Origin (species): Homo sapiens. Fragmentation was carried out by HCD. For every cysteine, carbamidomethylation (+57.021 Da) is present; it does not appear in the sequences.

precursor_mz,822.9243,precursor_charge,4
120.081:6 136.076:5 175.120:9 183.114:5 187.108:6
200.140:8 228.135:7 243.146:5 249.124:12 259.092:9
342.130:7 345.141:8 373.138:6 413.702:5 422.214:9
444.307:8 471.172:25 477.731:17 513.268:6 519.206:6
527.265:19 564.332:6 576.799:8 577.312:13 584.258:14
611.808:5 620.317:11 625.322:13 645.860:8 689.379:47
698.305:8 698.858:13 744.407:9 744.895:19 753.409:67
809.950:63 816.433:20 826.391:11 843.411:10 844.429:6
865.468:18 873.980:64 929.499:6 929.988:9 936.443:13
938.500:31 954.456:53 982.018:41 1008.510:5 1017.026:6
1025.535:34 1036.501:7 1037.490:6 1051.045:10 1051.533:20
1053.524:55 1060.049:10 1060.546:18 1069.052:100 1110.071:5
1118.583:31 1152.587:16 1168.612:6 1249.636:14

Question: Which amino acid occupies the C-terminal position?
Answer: Residue: arginine (R).

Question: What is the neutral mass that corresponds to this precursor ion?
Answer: Multiplying (m/z − 1.00728) by 4 gives a neutral mass of 3287.668 Da.

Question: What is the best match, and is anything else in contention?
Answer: (pyro)-QTEELNKQVVSSSEQLQSYQAEIIELRR - 99%

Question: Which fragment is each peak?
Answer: {"175.12": "y1 +R", "444.31": "y3 +LR", "564.33": "y9^2+", "645.86": "y10^2+ +Y", "689.38": "y11^2+ +S", "753.41": "y12^2+ +Q", "809.95": "y13^2+ +L", "873.98": "y14^2+ +Q", "938.50": "y15^2+ +E", "982.02": "y16^2+ +S", "1025.54": "y17^2+ +S", "1069.05": "y18^2+ +S", "1118.58": "y19^2+ +V", "342.13": "b3 +(pyro)-QTE", "471.17": "b4 +E", "584.26": "b5 +L", "698.31": "b6 +N", "826.39": "b7 +K", "413.70": "b7^2+", "954.46": "b8 +Q", "477.73": "b8^2+", "1053.52": "b9 +V", "527.27": "b9^2+", "1152.59": "b10 +V", "576.80": "b10^2+", "620.32": "b11^2+ +S", "744.41": "y12-18^2+", "744.90": "y12-17^2+", "865.47": "y14-17^2+", "929.50": "y15-18^2+", "929.99": "y15-17^2+", "1017.03": "y17-17^2+", "1060.05": "y18-18^2+", "1060.55": "y18-17^2+", "1110.07": "y19-17^2+", "936.44": "b8-18", "1036.50": "b9-17", "611.81": "b11-17^2+", "187.11": "VS internal", "200.14": "LN-28 internal", "228.14": "LN internal", "243.15": "NK internal", "259.09": "EE internal", "345.14": "SEQ internal", "136.08": "imm Y"}

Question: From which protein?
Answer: Keratin, type I cuticular Ha1 (KRT31, Q15323), residues 250 to 277; number of other genes with the same peptide: 2.

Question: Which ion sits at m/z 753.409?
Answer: It is y12^2+ at m/z 753.409: the last 12 residues (QSYQAEIIELRR), charge 2+.